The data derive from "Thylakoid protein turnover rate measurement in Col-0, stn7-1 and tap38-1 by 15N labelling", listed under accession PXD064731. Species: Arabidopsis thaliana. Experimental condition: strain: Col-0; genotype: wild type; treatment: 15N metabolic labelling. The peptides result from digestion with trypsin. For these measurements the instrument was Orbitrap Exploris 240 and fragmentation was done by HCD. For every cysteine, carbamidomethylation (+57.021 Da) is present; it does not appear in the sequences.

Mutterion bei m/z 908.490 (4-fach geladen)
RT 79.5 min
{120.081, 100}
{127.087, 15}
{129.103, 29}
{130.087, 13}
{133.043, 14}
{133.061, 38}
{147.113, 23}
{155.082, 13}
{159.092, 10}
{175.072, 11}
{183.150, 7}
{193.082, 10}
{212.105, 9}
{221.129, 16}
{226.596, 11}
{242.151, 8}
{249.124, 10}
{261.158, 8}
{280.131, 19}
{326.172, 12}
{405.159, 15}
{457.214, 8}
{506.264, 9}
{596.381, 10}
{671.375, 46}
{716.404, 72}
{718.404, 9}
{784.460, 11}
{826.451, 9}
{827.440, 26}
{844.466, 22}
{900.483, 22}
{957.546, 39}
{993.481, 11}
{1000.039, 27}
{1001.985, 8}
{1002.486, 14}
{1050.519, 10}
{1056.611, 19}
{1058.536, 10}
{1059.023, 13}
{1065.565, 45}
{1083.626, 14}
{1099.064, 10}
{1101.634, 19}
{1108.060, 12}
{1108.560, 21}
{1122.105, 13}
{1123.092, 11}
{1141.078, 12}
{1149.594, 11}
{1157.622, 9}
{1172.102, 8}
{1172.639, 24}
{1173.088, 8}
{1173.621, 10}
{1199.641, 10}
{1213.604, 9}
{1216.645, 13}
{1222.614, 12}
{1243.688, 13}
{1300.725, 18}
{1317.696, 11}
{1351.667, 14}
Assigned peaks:
F immonium	120.081
y(1)-H2O	129.103
y(1)-NH3	130.087
C(cam) immonium	133.043
y(1)	147.113
W immonium	159.092
internal IQ	242.151
internal PID	326.172
internal PIDM	457.214
y(4)	506.264
b(6)	596.381
y(6)	716.404
y(7)-H2O	826.451
y(7)-NH3	827.440
y(7)	844.466
y(8)	957.546
b(20) 2+	1000.039
y(9)	1056.611
b(21) 2+	1065.565
b(10)	1083.626
b(22) 2+	1122.105
b(23) 2+	1157.622
b(24)-NH3 2+	1199.641
y(10)	1216.645
y(11)	1317.696
Potential peptides:
- KAPISVWTTVKPFVN(deam)GGASGMLATCVIQPIDMIK | 80%
- anything else | 20%
Neutral mass: 3629.931 Da